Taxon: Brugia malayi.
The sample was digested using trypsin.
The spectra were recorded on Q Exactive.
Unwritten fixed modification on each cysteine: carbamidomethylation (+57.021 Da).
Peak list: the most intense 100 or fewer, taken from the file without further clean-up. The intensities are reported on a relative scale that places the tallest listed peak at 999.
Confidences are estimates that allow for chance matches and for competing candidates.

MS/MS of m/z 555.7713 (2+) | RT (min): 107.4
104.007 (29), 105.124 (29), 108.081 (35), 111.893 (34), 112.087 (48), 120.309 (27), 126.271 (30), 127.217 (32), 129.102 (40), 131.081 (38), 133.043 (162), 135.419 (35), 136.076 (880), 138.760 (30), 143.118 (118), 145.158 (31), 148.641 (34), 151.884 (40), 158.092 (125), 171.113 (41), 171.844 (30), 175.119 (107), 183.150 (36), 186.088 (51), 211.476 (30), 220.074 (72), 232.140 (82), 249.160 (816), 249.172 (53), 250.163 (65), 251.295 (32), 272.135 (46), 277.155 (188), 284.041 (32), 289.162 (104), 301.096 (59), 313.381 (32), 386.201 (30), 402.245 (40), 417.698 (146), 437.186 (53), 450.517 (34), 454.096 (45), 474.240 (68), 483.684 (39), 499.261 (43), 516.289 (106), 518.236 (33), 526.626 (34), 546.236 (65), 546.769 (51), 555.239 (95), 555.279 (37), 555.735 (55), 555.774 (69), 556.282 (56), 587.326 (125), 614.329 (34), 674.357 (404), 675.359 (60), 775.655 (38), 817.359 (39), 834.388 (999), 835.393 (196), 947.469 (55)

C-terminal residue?
Arginine, i.e. R.

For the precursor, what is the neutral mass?
1109.528 Da, from (m/z − 1.00728) × 2.

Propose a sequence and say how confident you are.
1. YICSANIGGR (99%)

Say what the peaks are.
175.119  y1+
232.140  y2+
289.162  y3+
402.245  y4+
516.289  y5+
587.326  y6+
674.357  y7+
834.388  y8+
417.698  y8++
947.469  y9+
474.240  y9++
277.155  b2+
437.186  b3+
158.092  y1-NH3+
272.135  y3-NH3+
499.261  y5-NH3+
817.359  y8-NH3+
249.160  a2+
546.769  precursor-H2O++
555.774  precursor++
143.118  int IG-CO
171.113  int IG
186.088  int AN
386.201  int SANI
112.087  immonium R-NH3
133.043  immonium C(cam)
136.076  immonium Y
250.163  a2+ isotope
675.359  y7+ isotope
835.393  y8+ isotope

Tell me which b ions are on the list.
b2 and b3.